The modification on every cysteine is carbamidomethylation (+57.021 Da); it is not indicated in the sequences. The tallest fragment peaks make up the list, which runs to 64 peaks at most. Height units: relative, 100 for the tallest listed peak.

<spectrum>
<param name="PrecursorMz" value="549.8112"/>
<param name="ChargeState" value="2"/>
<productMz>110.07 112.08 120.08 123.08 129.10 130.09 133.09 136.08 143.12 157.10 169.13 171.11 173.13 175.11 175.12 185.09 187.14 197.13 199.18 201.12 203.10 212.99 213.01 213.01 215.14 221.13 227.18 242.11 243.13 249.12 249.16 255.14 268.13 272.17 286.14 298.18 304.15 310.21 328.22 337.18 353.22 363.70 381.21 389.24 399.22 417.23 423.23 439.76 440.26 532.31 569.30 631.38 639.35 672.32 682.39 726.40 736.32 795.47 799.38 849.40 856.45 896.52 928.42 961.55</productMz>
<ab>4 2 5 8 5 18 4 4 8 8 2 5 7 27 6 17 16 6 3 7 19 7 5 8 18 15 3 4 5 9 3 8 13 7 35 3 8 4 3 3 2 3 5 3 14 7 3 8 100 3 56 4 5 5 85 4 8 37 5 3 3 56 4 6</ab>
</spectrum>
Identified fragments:
ion	m/z
y1 +R	175.12
y2 +P	272.17
y4 +PA	440.26
y5 +E	569.30
y6 +I	682.39
y7 +L	795.47
y8 +T	896.52
b2 +TT	203.10
b3 +T	304.15
b4 +L	417.23
y2-NH3	255.14
y4-NH3	423.23
y8-H2O²⁺	439.76
b2-H2O	185.09
b3-H2O	286.14
b4-H2O	399.22
a2	175.11
a4	389.24
int(TL-CO)	187.14
int(TL-H2O)	197.13
int(LI-CO)	199.18
int(TL)	215.14
int(LI)	227.18
int(IE)	243.13
int(TLI-H2O)	310.21
int(TLI)	328.22
First choice: TTTLIEPAPR - confident
PTMs: none | Molecular formula: C48H83N13O16 | Precursor error: -0.2 ppm | Cleavages seen: 7 of 9 | Protein match: Crk-like protein (CRKL, P46109) | Position in protein: 95-104 | Species: Homo sapiens | Precursor neutral mass: 1097.608 Da | Specificity: one end was not made by the enzyme | Residues the ladder does not order: P7-A8

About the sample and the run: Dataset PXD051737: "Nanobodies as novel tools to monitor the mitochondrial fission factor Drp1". The sample analysed here came from Homo sapiens. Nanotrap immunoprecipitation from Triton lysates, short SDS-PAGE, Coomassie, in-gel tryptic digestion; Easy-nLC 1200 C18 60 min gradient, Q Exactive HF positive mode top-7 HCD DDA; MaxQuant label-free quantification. The proteins were cleaved with trypsin. Which instrument? Q Exactive HF. Where isotope peaks gave a fragment's charge, it was converted to its singly charged m/z.